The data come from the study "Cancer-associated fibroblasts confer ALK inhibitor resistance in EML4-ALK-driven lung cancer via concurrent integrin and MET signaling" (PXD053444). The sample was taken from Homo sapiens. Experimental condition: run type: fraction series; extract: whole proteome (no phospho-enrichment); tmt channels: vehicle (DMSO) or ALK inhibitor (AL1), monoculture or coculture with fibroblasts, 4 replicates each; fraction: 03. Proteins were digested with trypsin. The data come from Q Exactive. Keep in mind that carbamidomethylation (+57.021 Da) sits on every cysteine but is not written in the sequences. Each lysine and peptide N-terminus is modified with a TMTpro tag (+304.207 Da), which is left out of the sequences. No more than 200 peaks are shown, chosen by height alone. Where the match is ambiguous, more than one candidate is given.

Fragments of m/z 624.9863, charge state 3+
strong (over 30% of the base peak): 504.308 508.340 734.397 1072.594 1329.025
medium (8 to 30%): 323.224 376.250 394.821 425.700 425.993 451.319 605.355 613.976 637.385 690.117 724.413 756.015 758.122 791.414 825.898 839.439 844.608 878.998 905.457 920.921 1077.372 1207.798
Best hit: AQTEGNEDSEGK
Match probability: 0.99
Alternative assignments: n/a
Molecular formula: C64[13C]14H127N17[15N]4O31
Precursor mass error: +0.7 ppm
Backbone bonds with an ion: 11 of 11
Protein match: StAR-related lipid transfer protein 7, mitochondrial (STARD7, Q9NQZ5)
Position in protein: 126-137
Measured neutral mass: 1871.937 Da
Order not fixed by the main ion series: none
Peak labels:
y1: 451.319
y2: 508.340
y3: 637.385
y4: 724.413
y5: 839.439
b1: 376.250
b2: 504.308
b3: 605.355
b4: 734.397
b5: 791.414
b6: 905.457